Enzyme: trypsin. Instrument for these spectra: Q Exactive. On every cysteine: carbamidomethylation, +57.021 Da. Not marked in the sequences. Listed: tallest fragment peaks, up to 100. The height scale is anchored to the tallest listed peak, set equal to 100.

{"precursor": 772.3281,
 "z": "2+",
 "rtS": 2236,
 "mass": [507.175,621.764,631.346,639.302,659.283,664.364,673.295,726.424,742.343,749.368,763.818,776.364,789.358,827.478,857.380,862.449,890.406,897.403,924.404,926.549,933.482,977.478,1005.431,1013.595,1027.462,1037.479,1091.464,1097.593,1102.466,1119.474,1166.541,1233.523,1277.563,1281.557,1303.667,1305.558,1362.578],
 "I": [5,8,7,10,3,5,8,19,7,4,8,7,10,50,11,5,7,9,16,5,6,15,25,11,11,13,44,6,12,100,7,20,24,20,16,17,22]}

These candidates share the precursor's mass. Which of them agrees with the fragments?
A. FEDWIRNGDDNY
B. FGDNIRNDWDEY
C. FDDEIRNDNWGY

C (FDDEIRNDNWGY). Matched b and y fragment ions: 1 for A, 2 for B and 11 for C.

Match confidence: 99%
Interpreted peaks:
b4: 507.175
parent-17(2+): 763.818
b6: 776.364
b7: 890.406
y7: 924.404
b8: 1005.431
y8: 1037.479
b9: 1119.474
y9: 1166.541
a10: 1277.563
y10: 1281.557
b10: 1305.558
b11: 1362.578